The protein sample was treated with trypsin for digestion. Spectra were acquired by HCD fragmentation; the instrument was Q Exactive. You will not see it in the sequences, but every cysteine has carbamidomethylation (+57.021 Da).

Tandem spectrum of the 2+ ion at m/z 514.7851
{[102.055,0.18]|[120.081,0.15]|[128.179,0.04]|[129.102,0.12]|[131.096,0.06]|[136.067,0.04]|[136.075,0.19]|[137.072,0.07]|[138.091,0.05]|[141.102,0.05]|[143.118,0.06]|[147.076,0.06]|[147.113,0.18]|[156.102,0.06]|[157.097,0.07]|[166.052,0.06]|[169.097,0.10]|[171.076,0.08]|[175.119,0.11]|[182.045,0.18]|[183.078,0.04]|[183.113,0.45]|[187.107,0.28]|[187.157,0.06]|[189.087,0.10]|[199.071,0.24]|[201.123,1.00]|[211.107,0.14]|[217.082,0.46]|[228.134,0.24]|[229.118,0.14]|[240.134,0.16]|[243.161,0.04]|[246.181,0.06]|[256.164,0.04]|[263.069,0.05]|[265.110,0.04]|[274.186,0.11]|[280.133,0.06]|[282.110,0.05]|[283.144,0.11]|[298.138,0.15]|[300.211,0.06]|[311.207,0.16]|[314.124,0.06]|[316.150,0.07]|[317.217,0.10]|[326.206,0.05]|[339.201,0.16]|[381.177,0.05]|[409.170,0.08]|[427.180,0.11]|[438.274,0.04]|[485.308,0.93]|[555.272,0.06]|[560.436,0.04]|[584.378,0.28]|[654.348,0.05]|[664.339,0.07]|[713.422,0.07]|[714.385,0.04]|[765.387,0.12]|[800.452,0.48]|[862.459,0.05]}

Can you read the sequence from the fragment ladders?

Precursor record: m/z 514.7851 | charge 2+ | neutral mass 1027.556 Da.

y series from the C-terminal end, starting value H2O + H+ (19.018):
y1 147.113: +128.095 = K
y2 246.181: +99.068 = V
y3 317.217: +71.036 = A
y5 485.308: +168.091 = a gap, perhaps A + P
y6 584.378: +99.070 = V
y7 713.422: +129.044 = E
y8 800.452: +87.030 = S
From the final y ion to the full peptide (MH+): 228.11 = a gap, perhaps D + L/I, or E + V, or M + P

b series from the N-terminal end, starting value H+ (1.007):
b2 229.118: +228.111 = a gap, perhaps D + L/I, or E + V, or M + P
b3 316.150: +87.032 = S

These steps get as far as (228.111 Da)SEV(168.091 Da)AVK, leaving the gaps open.

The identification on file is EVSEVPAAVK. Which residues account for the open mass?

- EV: calculated 228.111, observed 228.111
- PA: calculated 168.090, observed 168.091
Calculated mass 1027.555 Da; observed 1027.556 Da.

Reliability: 99%
Identified fragments: 102.055: a1; 129.102: y1-18; 141.102: int PA-28; 147.113: y1; 169.097: int PA; 187.107: int VS; 189.087: int SE-28; 199.071: int SE-18; 201.123: a2; 211.107: b2-18; 217.082: int SE; 229.118: b2; 240.134: int PAA; 243.161: y5(2+); 246.181: y2; 298.138: b3-18; 316.150: b3; 317.217: y3; 339.201: int VPAA; 427.180: b4-18; 485.308: y5; 584.378: y6; 713.422: y7; 765.387: b8-18; 800.452: y8